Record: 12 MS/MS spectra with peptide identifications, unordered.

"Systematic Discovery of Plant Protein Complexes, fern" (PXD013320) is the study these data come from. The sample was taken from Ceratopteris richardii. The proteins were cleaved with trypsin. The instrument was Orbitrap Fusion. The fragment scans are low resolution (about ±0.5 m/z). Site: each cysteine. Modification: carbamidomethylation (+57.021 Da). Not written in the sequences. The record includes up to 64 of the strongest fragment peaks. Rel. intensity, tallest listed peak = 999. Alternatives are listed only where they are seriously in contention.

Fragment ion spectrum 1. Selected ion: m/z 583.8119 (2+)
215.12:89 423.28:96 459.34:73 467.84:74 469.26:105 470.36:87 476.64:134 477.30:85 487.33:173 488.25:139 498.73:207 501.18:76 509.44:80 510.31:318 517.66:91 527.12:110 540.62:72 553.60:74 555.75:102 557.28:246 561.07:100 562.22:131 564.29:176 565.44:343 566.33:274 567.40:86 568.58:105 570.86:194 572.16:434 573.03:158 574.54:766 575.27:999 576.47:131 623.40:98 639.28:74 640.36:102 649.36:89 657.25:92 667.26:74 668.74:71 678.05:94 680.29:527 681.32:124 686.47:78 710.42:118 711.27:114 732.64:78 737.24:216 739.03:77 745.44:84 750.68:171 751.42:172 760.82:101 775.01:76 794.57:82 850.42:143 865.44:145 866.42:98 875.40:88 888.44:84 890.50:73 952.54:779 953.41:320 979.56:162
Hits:
1. TLSNAGLSTFR | high, 99%
PTMs: none
Calculated mass: 1165.6091 Da
Precursor mass error: +0.1 ppm
Ions assigned:
mz,ion
575.27,parent-H2O++
952.54,y9
680.29,y6
953.41,y9 13C
510.31,y4
487.33,b5
751.42,y7
865.44,y8
681.32,y6 13C
469.26,b5-H2O
640.36,b7-NH3
866.42,y8 13C
623.40,y5
423.28,y3
657.25,b7
215.12,b2
467.84,y9-H2O++
639.28,b7-H2O
459.34,a5

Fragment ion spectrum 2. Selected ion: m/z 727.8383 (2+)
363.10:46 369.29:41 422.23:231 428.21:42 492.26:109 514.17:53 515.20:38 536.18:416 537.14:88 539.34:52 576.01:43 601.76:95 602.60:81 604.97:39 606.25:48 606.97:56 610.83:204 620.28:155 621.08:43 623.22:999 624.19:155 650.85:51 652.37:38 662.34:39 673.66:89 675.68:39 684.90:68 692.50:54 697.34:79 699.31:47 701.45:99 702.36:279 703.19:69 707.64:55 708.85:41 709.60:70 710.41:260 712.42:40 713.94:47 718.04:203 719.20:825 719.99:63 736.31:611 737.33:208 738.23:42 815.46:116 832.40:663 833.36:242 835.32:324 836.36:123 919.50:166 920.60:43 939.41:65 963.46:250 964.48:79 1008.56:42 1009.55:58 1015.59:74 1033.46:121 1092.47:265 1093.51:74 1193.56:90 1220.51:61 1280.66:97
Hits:
1. AYQEQVLSNCSR | high, 99%
PTMs: only the fixed ones
Calculated mass: 1453.6620 Da
Precursor mass error: +0.0 ppm
Protein: Serine hydroxymethyltransferase (KP509_28G027700, A0A8T2RCT2)
Location: 360-371
Taxon: Ceratopteris richardii
Ions assigned:
mz,ion
623.22,y5
832.40,b7
736.31,y6
536.18,y4
835.32,y7
702.36,b6-NH3
1092.47,y9
963.46,y8
833.36,b7 13C
422.23,y3
737.33,y6 13C
610.83,y10++
919.50,b8
624.19,y5 13C
620.28,b5
836.36,y7 13C
1033.46,b9
815.46,b7-NH3
492.26,b4
1280.66,b11
601.76,y10-H2O++
1193.56,b10
537.14,y4 13C
964.48,y8 13C
1093.51,y9 13C
1015.59,b9-H2O
703.19,b6-NH3 13C
1220.51,y10
606.25,y5-NH3
363.10,b3
920.60,b8 13C

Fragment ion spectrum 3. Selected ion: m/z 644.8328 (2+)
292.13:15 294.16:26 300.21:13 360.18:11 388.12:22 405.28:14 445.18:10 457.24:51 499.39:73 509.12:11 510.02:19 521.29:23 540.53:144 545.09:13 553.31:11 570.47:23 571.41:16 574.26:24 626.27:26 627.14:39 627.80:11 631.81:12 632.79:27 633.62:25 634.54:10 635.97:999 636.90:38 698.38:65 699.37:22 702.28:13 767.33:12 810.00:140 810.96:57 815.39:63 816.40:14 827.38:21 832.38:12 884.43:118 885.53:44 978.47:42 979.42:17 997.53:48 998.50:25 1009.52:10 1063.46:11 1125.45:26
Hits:
1. QYLGEQLYFK | high, 99%
PTMs: none
Calculated mass: 1287.6499 Da
Precursor mass error: +0.9 ppm
Ions assigned:
mz,ion
635.97,parent-H2O++
884.43,y7
499.39,y8++
698.38,y5
815.39,b7-NH3
457.24,y3
997.53,y8
885.53,y7 13C
978.47,b8-NH3
294.16,y2
1125.45,b9-NH3
998.50,y8 13C
574.26,b5-NH3
570.47,y4
699.37,y5 13C
388.12,b3-NH3
827.38,y6
816.40,b7-NH3 13C
832.38,b7

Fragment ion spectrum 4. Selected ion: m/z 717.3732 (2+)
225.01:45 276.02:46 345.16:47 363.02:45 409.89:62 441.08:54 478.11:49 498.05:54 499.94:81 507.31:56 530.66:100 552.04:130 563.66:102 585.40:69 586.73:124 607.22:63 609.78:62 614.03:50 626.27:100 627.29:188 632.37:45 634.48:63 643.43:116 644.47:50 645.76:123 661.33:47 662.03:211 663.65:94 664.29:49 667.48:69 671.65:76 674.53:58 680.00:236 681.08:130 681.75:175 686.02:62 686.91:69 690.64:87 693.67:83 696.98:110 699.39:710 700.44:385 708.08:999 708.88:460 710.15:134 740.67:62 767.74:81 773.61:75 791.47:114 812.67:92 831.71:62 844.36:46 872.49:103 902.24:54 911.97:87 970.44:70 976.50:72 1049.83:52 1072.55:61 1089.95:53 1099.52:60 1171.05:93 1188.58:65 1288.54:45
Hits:
1. QSGGQGQFAEVVVK | fairly high, 90%
PTMs: none
Calculated mass: 1432.7310 Da
Precursor mass error: +0.6 ppm
Protein: Elongation factor G, chloroplastic (KP509_04G106300, A0A8T2UVZ8)
Location: 585-598
Taxon: Ceratopteris richardii
Ions assigned:
mz,ion
708.08,parent-H2O++
627.29,y6-NH3
643.43,b7
791.47,y7
626.27,b7-NH3 or y6-H2O
976.50,y9
1188.58,b12
609.78,y12++
1072.55,b11-NH3
498.05,b6-NH3
441.08,b5-NH3
345.16,y3
844.36,b9-NH3

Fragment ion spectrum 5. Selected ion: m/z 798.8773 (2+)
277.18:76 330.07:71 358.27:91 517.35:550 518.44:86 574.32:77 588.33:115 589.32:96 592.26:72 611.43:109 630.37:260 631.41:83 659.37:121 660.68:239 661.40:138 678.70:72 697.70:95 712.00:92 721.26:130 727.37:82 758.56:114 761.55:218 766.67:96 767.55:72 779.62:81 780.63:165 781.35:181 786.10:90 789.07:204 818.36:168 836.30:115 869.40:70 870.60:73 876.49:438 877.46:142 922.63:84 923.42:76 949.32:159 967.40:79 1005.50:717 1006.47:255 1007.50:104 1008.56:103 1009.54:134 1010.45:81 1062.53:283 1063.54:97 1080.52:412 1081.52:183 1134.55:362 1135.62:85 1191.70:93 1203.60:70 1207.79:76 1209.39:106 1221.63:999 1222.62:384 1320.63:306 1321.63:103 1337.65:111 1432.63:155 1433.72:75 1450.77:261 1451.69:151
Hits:
1. EFVSEEDMIEQIK | high, 99%
PTMs: none
Calculated mass: 1595.7389 Da
Precursor mass error: +0.7 ppm
Ions assigned:
mz,ion
1221.63,y10
1005.50,y8
517.35,y4
876.49,y7
1080.52,b9
1222.62,y10 13C
1134.55,y9
1320.63,y11
1062.53,b9-H2O
1450.77,b12
630.37,y5
1006.47,y8 13C
761.55,y6
1081.52,b9 13C
818.36,b7-H2O
949.32,b8-H2O
1432.63,b12-H2O
1451.69,b12 13C
877.46,y7 13C
721.26,b6
836.30,b7
1337.65,b11
611.43,y10++
1321.63,y11 13C
1063.54,b9-H2O 13C
358.27,b3-H2O
518.44,y4 13C
1135.62,y9 13C
631.41,y5 13C
967.40,b8
574.32,b5-H2O
277.18,b2
592.26,b5
1203.60,y10-H2O

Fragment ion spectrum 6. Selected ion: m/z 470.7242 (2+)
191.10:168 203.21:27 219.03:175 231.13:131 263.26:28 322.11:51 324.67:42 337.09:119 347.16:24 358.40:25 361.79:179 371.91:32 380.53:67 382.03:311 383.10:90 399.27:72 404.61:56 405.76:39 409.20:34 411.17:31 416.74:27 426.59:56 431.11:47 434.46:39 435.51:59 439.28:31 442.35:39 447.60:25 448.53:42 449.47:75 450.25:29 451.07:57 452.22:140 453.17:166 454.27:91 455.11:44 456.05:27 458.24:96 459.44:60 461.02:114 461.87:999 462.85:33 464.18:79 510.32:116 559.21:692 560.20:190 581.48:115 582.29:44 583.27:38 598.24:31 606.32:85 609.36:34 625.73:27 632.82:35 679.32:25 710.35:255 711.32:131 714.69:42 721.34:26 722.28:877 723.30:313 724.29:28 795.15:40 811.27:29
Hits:
1. AFYPGEEK | fairly high, 85%
2. other | very low, 15%
PTMs: none
Calculated mass: 939.4338 Da
Precursor mass error: +0.1 ppm
Protein: heme oxygenase (biliverdin-producing) (KP509_35G031700, A0A8T2QF15)
Location: 69-76
Taxon: Ceratopteris richardii
Ions assigned:
mz,ion
461.87,parent-H2O++
722.28,y6
559.21,y5
723.30,y6 13C
382.03,b3
560.20,y5 13C
361.79,y6++
219.03,b2
191.10,a2
383.10,b3 13C

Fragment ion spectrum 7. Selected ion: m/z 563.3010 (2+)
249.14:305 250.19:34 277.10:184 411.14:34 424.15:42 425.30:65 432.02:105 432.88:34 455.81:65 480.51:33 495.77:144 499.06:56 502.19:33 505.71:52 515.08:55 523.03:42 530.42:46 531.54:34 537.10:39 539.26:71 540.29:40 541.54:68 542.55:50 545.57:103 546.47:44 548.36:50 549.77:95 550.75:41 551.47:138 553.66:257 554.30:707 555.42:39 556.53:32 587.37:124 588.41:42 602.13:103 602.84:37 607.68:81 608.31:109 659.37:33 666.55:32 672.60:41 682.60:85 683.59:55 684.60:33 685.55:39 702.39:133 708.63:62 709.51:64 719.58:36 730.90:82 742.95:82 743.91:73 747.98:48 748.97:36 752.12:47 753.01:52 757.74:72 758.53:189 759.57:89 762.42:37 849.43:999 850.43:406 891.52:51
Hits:
1. YIFDGGVNIK | high, 98%
PTMs: none
Calculated mass: 1124.5866 Da
Precursor mass error: +0.7 ppm
Protein: glucan endo-1,3-beta-D-glucosidase (KP509_33G048900, A0A8T2QPE7)
Location: 112-121
Taxon: Ceratopteris richardii
Ions assigned:
mz,ion
849.43,y8
554.30,parent-H2O++
850.43,y8 13C
249.14,a2
277.10,b2
702.39,y7
587.37,y6
539.26,b4
530.42,y5
424.15,b3
588.41,y6 13C

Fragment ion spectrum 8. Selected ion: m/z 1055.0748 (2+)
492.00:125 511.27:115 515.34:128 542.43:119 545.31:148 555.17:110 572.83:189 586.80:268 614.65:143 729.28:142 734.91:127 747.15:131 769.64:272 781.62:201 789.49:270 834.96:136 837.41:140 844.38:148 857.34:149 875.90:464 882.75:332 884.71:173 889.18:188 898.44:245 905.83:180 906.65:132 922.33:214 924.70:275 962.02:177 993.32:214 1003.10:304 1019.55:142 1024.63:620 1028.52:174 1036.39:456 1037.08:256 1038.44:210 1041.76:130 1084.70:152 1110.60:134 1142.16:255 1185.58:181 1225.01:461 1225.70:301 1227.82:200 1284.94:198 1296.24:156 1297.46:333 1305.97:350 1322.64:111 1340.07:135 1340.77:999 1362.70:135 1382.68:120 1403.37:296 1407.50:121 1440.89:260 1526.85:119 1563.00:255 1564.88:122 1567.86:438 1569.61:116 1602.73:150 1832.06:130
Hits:
1. LITDVGAVINNDPEIGDLLK | fairly high, 90%
PTMs: none
Calculated mass: 2108.1365 Da
Precursor mass error: -0.7 ppm
Protein: Alpha-1,4 glucan phosphorylase (KP509_11G073600, A0A8T2TR40)
Location: 752-771
Taxon: Ceratopteris richardii
Ions assigned:
mz,ion
1340.77,y12
1567.86,y15
882.75,b9 or y17-H2O++
1225.70,b12
769.64,b8
1227.82,y11
545.31,y5
614.65,y11++
1110.60,b11
1832.06,b18-H2O
1564.88,b15
542.43,b5

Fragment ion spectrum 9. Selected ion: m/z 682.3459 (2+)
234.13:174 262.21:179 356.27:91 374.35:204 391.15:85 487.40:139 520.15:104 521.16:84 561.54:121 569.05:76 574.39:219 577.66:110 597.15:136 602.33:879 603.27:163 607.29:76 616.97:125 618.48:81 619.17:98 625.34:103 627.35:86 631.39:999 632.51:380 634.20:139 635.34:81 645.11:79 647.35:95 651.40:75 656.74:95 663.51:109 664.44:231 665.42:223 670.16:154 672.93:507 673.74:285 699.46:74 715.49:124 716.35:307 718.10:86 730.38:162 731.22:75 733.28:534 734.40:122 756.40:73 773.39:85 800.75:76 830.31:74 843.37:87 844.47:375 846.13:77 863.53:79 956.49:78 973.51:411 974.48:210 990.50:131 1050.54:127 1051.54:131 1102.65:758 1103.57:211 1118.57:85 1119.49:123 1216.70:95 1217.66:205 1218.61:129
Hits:
1. NFEENVGSLQVK | high, 99%
PTMs: none
Calculated mass: 1362.6779 Da
Precursor mass error: -0.5 ppm
Ions assigned:
mz,ion
631.39,y6
1102.65,y10
733.28,b6
672.93,parent-H2O++
973.51,y9
632.51,y6 13C
844.47,y8
716.35,b6-NH3
574.39,y5
1103.57,y10 13C
974.48,y9 13C
1217.66,b11
374.35,y3
262.21,b2
234.13,a2
730.38,y7
634.20,b5
487.40,y4
990.50,b9
1218.61,b11 13C
734.40,b6 13C
520.15,b4
625.34,y11++
356.27,y3-H2O
391.15,b3
773.39,b7-NH3
1118.57,b10
956.49,y9-NH3
731.22,y7 13C

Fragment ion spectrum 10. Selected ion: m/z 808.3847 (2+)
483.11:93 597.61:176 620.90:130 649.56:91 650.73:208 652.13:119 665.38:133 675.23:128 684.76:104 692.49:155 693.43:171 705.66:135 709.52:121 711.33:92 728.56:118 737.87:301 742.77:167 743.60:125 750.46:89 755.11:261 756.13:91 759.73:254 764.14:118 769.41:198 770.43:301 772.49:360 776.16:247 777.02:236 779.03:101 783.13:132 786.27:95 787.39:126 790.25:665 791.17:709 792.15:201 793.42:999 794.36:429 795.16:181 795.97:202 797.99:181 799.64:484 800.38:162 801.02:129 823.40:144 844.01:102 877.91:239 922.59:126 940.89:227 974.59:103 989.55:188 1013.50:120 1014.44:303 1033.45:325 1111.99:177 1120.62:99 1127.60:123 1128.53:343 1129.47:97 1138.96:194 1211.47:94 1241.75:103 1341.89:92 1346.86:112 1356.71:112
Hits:
1. M[+15.9949]IDINGYPCFLTR | fairly high, 90%
PTMs: oxidation on M1
Calculated mass: 1614.7534 Da
Precursor mass error: +0.9 ppm
Protein: Aminomethyltransferase (KP509_22G062500, A0A8T2S6V1)
Location: 222-234
Taxon: Ceratopteris richardii
Ions assigned:
mz,ion
793.42,y6
799.64,parent-H2O++
794.36,y6 13C
823.40,b7
620.90,y10++
1127.60,y9
1013.50,y8

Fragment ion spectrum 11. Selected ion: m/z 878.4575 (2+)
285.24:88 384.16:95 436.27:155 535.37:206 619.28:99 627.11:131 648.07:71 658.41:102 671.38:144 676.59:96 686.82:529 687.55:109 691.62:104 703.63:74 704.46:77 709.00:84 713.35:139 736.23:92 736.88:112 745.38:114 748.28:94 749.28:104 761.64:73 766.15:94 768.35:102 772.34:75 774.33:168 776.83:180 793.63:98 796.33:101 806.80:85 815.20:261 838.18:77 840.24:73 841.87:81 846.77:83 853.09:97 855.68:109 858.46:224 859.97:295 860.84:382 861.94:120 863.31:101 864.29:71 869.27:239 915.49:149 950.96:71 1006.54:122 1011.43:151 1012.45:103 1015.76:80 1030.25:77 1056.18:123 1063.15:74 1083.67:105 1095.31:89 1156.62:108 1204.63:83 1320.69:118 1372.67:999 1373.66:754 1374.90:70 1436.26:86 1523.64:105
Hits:
1. GQVVPADSSGPIIVCTR | high, 99%
PTMs: only the fixed ones
Calculated mass: 1754.8985 Da
Precursor mass error: +1.1 ppm
Protein: Uncharacterized protein (KP509_06G037500, A0A8T2UM20)
Location: 73-89
Taxon: Ceratopteris richardii
Ions assigned:
mz,ion
1372.67,y13
1373.66,y13 13C
686.82,y13++
869.27,parent-H2O++
858.46,y7
535.37,b6-NH3 or y4
436.27,y3
915.49,y8
1320.69,b14
384.16,b4
285.24,b3
1204.63,y11

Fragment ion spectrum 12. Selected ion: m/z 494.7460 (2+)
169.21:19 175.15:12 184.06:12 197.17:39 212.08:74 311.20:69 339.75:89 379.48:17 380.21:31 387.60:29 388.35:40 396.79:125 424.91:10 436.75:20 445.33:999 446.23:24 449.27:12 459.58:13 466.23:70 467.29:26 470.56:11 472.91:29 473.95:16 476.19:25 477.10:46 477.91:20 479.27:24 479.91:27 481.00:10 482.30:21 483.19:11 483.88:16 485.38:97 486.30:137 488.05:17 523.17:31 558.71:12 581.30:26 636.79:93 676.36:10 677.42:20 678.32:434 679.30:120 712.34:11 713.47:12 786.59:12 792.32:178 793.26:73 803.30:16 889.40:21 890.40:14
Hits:
1. VPNPDGSFR | high, 99%
PTMs: none
Calculated mass: 987.4774 Da
Precursor mass error: +0.1 ppm
Ions assigned:
mz,ion
445.33,y8++
678.32,y6
792.32,y7
396.79,y7++
679.30,y6 13C
339.75,y6++
793.26,y7 13C
466.23,y4
311.20,b3
197.17,b2
523.17,b5
380.21,a4
581.30,y5
467.29,y4 13C
889.40,y8
890.40,y8 13C
175.15,y1